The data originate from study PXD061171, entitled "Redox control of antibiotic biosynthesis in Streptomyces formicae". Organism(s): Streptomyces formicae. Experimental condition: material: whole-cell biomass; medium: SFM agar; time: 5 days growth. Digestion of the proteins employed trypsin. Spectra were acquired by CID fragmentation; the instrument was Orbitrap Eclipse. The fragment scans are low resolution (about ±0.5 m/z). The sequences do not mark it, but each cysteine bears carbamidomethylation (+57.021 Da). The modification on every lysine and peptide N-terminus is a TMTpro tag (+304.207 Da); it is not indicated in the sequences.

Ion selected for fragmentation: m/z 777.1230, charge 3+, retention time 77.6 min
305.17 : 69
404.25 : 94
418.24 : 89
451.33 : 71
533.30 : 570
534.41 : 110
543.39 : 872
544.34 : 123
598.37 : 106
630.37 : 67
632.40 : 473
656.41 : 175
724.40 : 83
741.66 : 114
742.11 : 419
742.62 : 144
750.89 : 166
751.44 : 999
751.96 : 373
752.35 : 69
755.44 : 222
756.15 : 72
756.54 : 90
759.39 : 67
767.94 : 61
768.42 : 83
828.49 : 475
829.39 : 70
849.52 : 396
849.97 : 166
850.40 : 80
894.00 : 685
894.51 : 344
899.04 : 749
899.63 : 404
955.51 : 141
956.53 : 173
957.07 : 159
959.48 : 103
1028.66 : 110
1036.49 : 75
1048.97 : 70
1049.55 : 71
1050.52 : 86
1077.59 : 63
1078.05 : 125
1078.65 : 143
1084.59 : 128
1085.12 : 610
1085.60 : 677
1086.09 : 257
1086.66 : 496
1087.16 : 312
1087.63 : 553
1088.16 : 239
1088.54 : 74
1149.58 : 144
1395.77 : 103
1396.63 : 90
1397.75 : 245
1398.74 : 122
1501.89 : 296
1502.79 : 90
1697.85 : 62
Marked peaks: 543.39 = y5+, 755.44 = y7+, 1501.89 = y11+, 751.44 = y11++, 1697.85 = y13+, 849.52 = y13++, 899.04 = y14++, 956.53 = y15++, 418.24 = b1+, 533.30 = b2+, 632.40 = b3+, 828.49 = b5+, 894.00 = b11++, 1028.66 = b14++, 1078.05 = b15++, 742.62 = y11-H2O++, 534.41 = b2+ M+1, 544.34 = y5+ M+1, 829.39 = b5+ M+1, 1502.79 = y11+ M+1
Best hit: LDVPVPGCKPDGVLVR (99%)
Mods: only the fixed ones | Elemental formula: C92[13C]14H179N23[15N]4O28S | Precursor mass error: -0.6 ppm | Intensity explained: 46% | Source protein: Myo-inositol 2-dehydrogenase (KY5_0161c, A0A291Q0G0) | Protein positions: 16-31 | Protein's organism: Streptomyces formicae | Peptide ends: one end was not made by the enzyme